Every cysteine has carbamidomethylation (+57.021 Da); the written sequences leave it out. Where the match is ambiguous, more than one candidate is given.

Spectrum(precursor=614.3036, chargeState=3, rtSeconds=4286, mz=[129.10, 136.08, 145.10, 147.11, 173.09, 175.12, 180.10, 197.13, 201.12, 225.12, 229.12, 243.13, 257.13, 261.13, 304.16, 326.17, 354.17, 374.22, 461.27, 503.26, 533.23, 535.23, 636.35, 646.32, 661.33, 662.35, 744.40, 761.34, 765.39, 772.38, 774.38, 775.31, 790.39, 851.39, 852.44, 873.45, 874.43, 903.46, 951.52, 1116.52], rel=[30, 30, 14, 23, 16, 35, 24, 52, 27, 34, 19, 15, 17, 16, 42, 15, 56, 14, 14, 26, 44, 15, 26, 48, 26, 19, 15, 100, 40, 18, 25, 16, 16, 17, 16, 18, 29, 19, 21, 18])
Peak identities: 175.12 (y1 +R), 374.22 (y3 +QA), 503.26 (y4 +E), 744.40 (y6 +QL), 873.45 (y7 +E), 636.35 (b6), 765.39 (b7 +E)
Proposed sequence: HSQALVEMAEQLEQAR as its M+1 isotope
Est. probability: 0.75
Measured neutral mass: 1839.889 Da (M+1 peak)

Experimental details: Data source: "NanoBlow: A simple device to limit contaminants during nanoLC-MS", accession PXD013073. The sample material stems from Mus musculus. Digestion was done with trypsin. Acquisition: HCD on Q Exactive.